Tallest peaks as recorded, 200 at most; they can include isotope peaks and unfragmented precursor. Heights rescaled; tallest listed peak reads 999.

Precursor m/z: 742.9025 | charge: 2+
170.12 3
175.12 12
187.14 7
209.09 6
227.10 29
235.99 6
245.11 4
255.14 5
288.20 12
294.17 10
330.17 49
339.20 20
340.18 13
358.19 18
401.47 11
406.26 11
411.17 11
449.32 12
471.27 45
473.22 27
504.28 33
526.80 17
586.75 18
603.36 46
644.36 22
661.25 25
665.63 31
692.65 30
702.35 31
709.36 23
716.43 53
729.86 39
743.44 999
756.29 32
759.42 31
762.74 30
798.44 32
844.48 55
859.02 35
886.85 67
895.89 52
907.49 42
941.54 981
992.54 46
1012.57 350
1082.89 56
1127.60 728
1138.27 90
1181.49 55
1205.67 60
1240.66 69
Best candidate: (ac)-TTIDAPQIVSELR
Probability: 99%
Also possible: nothing close
Calculated mass: 1483.7882 Da
Mass error: +1.5 ppm
Share of listed intensity explained: 54%
Bond coverage: 9 of 12
Measured neutral mass: 1483.790 Da
Residues whose order the peaks leave open: T1-T2, I8-V9, S10-E11
Peaks accounted for: 175.12 y1, 227.10 b2-H2O, 245.11 b2, 288.20 y2, 330.17 internal TID, 339.20 internal PQI, 340.18 b3-H2O, 358.19 b3, 471.27 y8++, 473.22 b4, 504.28 y4, 716.43 y6, 844.48 y7, 941.54 y8, 1012.57 y9, 1127.60 y10

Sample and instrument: Source species: Physcomitrium patens. Digested with trypsin. Instrument for these spectra: LTQ Orbitrap Velos.